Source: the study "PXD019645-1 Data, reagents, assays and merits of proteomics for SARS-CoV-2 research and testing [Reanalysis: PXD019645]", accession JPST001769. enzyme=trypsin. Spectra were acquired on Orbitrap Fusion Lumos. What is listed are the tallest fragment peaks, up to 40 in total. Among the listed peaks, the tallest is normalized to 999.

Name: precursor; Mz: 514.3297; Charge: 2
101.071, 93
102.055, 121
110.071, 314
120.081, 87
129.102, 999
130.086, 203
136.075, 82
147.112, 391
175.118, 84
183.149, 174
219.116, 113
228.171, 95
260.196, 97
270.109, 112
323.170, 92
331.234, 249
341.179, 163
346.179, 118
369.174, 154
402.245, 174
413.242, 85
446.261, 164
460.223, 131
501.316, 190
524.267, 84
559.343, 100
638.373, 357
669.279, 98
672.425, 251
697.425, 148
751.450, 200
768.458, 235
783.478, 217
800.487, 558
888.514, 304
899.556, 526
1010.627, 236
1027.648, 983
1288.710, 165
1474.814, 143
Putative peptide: KVQLIDALK (0.99)
Explained intensity: 57%
Observed mass: 1026.645 Da
Order taken from the database: none
Matched peaks: 101.071 -> immonium Q | 129.102 -> y1-H2O | 130.086 -> y1-NH3 | 147.112 -> y1 | 228.171 -> b2 | 260.196 -> y2 | 331.234 -> y3 | 413.242 -> internal LIDA | 446.261 -> y4 | 559.343 -> y5 | 672.425 -> y6 | 697.425 -> b6 | 768.458 -> b7 | 800.487 -> y7 | 899.556 -> y8 | 1027.648 -> precursor